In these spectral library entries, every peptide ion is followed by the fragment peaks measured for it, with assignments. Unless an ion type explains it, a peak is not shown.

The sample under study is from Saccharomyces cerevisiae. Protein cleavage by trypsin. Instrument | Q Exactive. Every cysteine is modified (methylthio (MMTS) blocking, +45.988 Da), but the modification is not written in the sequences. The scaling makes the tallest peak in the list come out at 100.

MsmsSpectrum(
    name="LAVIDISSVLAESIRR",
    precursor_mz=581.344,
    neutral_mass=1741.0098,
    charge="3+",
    peaks=[(157.133, 66.43, "a(2)+"), (175.119, 23.82, "y(1)+"), (185.128, 90.31, "b(2)+"), (284.195, 17.12, "b(3)+"), (328.186, 13.19, "internal VID"), (531.337, 4.57, "y(4)+"), (559.318, 24.37, "y(10)++"), (615.859, 63.98, "y(11)++"), (643.351, 4.47, "y(5)-NH3+"), (673.374, 100.00, "y(12)++"), (729.915, 79.79, "y(13)++"), (779.450, 64.14, "y(14)++"), (784.450, 28.93, "b(15)++"), (814.969, 26.60, "y(15)++"), (815.471, 37.08, "y(15)++ isotope")]
)
Reliability: 99%

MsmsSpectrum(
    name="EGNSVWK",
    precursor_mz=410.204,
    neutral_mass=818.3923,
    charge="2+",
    peaks=[(60.045, 2.70, "immonium S"), (72.081, 31.98, "immonium V"), (84.045, 14.39, "immonium E-H2O"), (84.081, 100.00, "immonium K-NH3"), (87.056, 7.03, "immonium N"), (101.108, 3.14, "immonium K"), (102.055, 7.92, "a(1)+"), (129.102, 35.62, "y(1)-H2O+"), (130.086, 35.03, "y(1)-NH3+"), (147.112, 50.24, "y(1)+"), (159.091, 12.18, "immonium W"), (169.060, 10.27, "b(2)-H2O+"), (283.104, 9.11, "b(3)-H2O+"), (315.180, 1.43, "y(2)-H2O+"), (316.164, 6.73, "y(2)-NH3+"), (333.191, 30.20, "y(2)+"), (370.135, 5.63, "b(4)-H2O+"), (432.260, 5.25, "y(3)+"), (519.292, 6.28, "y(4)+")]
)
Reliability: 95%

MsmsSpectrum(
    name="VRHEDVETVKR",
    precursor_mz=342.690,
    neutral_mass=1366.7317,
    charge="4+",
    peaks=[(102.055, 66.40, "immonium E"), (110.072, 67.08, "immonium H"), (112.087, 10.91, "immonium R-NH3"), (120.081, 36.54, "b(2)-NH3++"), (158.092, 9.87, "y(1)-NH3+"), (173.127, 9.69, "internal TV-CO"), (175.119, 84.86, "y(1)+"), (201.124, 8.22, "internal TV"), (239.150, 38.47, "b(2)-NH3+"), (252.169, 12.09, "y(4)++"), (256.178, 23.15, "b(2)+"), (303.214, 100.00, "y(2)+"), (307.684, 14.50, "y(5)-H2O++"), (319.156, 66.16, "b(5)++"), (368.691, 9.13, "b(6)++"), (376.206, 7.61, "b(3)-NH3+"), (393.235, 27.07, "b(3)+"), (402.282, 49.05, "y(3)+"), (433.212, 12.70, "b(7)++"), (503.328, 44.60, "y(4)+"), (538.235, 9.50, "internal RHED"), (632.371, 40.74, "y(5)+"), (637.306, 49.57, "b(5)+"), (736.373, 8.45, "b(6)+")]
)
Reliability: 99%

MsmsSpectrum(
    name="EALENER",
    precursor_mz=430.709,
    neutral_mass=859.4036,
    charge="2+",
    peaks=[(84.045, 6.50, "immonium E-H2O"), (86.097, 100.00, "immonium L/I"), (102.055, 12.34, "a(1)+"), (112.087, 1.13, "immonium R-NH3"), (129.112, 1.49, "immonium R"), (158.091, 1.71, "y(1)-NH3+"), (173.091, 10.99, "a(2)+"), (175.119, 16.43, "y(1)+"), (183.076, 8.24, "b(2)-H2O+"), (201.086, 6.42, "b(2)+"), (296.159, 3.63, "b(3)-H2O+"), (304.161, 7.94, "y(2)+"), (330.668, 3.92, "y(5)++"), (401.176, 3.20, "y(3)-NH3+"), (418.204, 26.93, "y(3)+"), (529.236, 13.95, "y(4)-H2O+"), (530.218, 5.25, "y(4)-NH3+"), (547.246, 37.45, "y(4)+"), (643.308, 1.32, "y(5)-NH3+"), (660.329, 14.79, "y(5)+"), (731.369, 4.13, "y(6)+")]
)
Reliability: 99%

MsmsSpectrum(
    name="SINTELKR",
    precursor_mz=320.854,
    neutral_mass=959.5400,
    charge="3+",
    peaks=[(74.061, 9.84, "immonium T"), (84.045, 8.47, "immonium E-H2O"), (84.081, 24.60, "immonium K-NH3"), (86.097, 96.53, "immonium L/I"), (87.056, 22.57, "immonium N"), (102.055, 9.21, "immonium E"), (173.128, 100.00, "a(2)+"), (175.119, 16.24, "y(1)+"), (183.112, 2.20, "b(2)-H2O+"), (188.103, 9.43, "internal NT-CO"), (200.139, 7.41, "y(3)-NH3++"), (201.123, 5.24, "b(2)+"), (203.102, 1.61, "internal TE-CO"), (216.097, 6.61, "internal NT"), (231.095, 1.71, "internal TE"), (242.185, 1.38, "internal LK"), (264.168, 4.76, "y(4)-H2O++"), (273.171, 1.12, "y(4)++"), (303.213, 5.79, "y(2)+"), (314.692, 1.92, "y(5)-H2O++"), (323.697, 13.42, "y(5)++"), (371.717, 7.51, "y(6)-H2O++"), (372.204, 11.93, "y(6)-NH3++"), (380.719, 10.68, "y(6)++"), (416.297, 19.97, "y(3)+"), (527.326, 2.13, "y(4)-H2O+"), (545.339, 26.37, "y(4)+"), (646.386, 14.37, "y(5)+"), (760.426, 2.03, "y(6)+")]
)
Reliability: 99%